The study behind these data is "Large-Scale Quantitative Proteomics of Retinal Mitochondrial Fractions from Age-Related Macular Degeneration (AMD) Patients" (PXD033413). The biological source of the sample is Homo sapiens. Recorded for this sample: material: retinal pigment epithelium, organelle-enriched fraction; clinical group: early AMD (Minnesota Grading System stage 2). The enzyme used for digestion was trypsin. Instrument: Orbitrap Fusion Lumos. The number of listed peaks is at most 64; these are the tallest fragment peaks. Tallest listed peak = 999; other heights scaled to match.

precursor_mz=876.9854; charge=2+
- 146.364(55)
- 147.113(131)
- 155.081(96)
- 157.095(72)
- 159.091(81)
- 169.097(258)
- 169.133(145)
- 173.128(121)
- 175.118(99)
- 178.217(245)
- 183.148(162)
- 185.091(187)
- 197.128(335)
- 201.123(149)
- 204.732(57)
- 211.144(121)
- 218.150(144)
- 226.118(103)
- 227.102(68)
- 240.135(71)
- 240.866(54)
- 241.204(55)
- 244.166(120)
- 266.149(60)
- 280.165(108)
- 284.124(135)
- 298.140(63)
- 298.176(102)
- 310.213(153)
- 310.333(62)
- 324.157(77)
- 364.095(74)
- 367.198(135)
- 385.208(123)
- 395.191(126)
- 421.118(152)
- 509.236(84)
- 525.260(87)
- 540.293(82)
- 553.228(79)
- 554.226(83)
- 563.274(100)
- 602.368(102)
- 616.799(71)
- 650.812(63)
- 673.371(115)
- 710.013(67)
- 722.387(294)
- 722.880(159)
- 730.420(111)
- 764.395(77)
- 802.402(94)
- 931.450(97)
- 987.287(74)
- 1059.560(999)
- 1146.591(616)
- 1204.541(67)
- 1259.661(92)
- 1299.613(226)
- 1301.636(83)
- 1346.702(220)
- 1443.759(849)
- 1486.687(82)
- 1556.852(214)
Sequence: VPLPSLSPTMQAGTIAR(+14.02) 0.25; alternatively anything else 0.75
Precursor neutral mass: 1751.956 Da
Matched peaks: 1059.560 = y10; 1443.759 = y14; 1146.591 = y11; 197.128 = b2; 722.387 = y14^2+; 1346.702 = y13; 1556.852 = y15; 185.091 = PS internal; 183.148 = PL-CO internal; 310.213 = b3; 201.123 = SL internal; 169.133 = a2; 385.208 = PSLS internal; 173.128 = SL-CO internal; 211.144 = PL internal; 730.420 = y7; 280.165 = LPS-H2O internal; 298.176 = LPS internal; 602.368 = y6; 1259.661 = y12; 157.095 = PS-CO internal